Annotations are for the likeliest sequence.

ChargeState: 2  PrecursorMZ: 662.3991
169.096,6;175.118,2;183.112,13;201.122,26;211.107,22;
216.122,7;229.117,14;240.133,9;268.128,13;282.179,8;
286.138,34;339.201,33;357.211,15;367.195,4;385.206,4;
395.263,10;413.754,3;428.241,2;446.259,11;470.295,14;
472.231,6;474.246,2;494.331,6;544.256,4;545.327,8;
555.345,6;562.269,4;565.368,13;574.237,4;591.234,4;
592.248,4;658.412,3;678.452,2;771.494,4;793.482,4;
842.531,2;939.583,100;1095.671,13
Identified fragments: y4 446.259, y5 545.327, y6 658.412, y7 771.494, y8 842.531, y9 939.583, y9^2 470.295, y11 1095.671, b2 229.117, b3 286.138, b4 385.206, y3-H2O 357.211, b2-H2O 211.107, b3-H2O 268.128, b4-H2O 367.195, a2 201.122, internal PA 169.096, internal PAL 282.179, internal PALL 395.263, internal PALLV 494.331, internal PALLVA 565.368
Ranked matches:
1. Q(+0.98)VGVPALLVALN(+0.98)K, 99%
Modified residues: deamidation on Q1 and deamidation on N12; Cleavages seen: 8 of 12

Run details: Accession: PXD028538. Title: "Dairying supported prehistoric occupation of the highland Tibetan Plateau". Paleoproteomic study of ancient dental calculus from 40 individuals at archaeological sites across the interior Tibetan Plateau, spanning the late Neolithic to the Imperial period, to trace the onset of dairy consumption. Individuals were grouped by whether they came from arable or non-arable (high-altitude steppe) regions. Extraction blanks and ancient sheep bone positive controls were processed with each of five extraction batches. Conditions of this sample: extract: SP3 protein extraction, tryptic peptides. Digestion enzyme: trypsin. The mass spectrometer was Q Exactive.